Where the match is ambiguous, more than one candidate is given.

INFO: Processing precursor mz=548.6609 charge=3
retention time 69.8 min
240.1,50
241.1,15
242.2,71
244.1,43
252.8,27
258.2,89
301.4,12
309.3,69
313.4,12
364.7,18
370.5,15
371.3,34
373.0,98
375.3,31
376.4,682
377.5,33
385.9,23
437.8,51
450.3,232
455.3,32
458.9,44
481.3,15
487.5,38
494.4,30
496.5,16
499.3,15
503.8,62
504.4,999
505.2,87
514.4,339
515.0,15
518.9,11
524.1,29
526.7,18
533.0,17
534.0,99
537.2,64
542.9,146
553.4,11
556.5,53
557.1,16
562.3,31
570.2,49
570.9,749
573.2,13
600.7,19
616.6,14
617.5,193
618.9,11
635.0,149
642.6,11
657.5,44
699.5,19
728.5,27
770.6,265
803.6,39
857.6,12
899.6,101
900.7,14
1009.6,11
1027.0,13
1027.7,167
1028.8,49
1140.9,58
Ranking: {"[TMT6plex]-PQTTLEQLQK[TMT6plex]": "confident"}
PTMs: a TMT 6/10/11-plex tag on the N-terminus and a TMT 6/10/11-plex tag on K10
Monoisotopic mass: 1642.9660 Da
Matched intensity: 80%
Backbone bonds with an ion: 8 of 9
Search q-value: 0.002
Species: Mus musculus
Stretches of unproven order: P1-Q2
Explained peaks:
240.1,50 ?
241.1,15 ?
242.2,71 ?
244.1,43 ?
252.8,27 y2++
258.2,89 ?
301.4,12 ?
309.3,69 y3++
313.4,12 ?
364.7,18 ?
370.5,15 ?
371.3,34 ?
373.0,98 ?
375.3,31 ?
376.4,682 y1+
377.5,33 y1+ M+1
385.9,23 b5++
437.8,51 y5++
450.3,232 b6++
455.3,32 b2+
458.9,44 ?
481.3,15 ?
487.5,38 y2-NH3+
494.4,30 y6++
496.5,16 ?
499.3,15 ?
503.8,62 ?
504.4,999 y2+
505.2,87 y2+ M+1
514.4,339 b7++
515.0,15 ?
518.9,11 ?
524.1,29 ?
526.7,18 ?
533.0,17 ?
534.0,99 ?
537.2,64 ?
542.9,146 parent-H2O+++
553.4,11 ?
556.5,53 b3+
557.1,16 ?
562.3,31 ?
570.2,49 ?
570.9,749 b8++
573.2,13 ?
600.7,19 ?
616.6,14 ?
617.5,193 y3+
618.9,11 ?
635.0,149 b9++
642.6,11 ?
657.5,44 b4+
699.5,19 ?
728.5,27 y4-NH3+
770.6,265 b5+
803.6,39 ?
857.6,12 ?
899.6,101 b6+
900.7,14 b6+ M+1
1009.6,11 ?
1027.0,13 ?
1027.7,167 b7+
1028.8,49 b7+ M+1
1140.9,58 b8+

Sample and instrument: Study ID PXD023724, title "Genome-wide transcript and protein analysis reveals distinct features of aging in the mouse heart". Taxonomy: Mus musculus. Protease used: trypsin. Note that the data were acquired on Orbitrap Fusion with CID fragmentation. Fragment masses are of low resolution, good to about 0.5 m/z.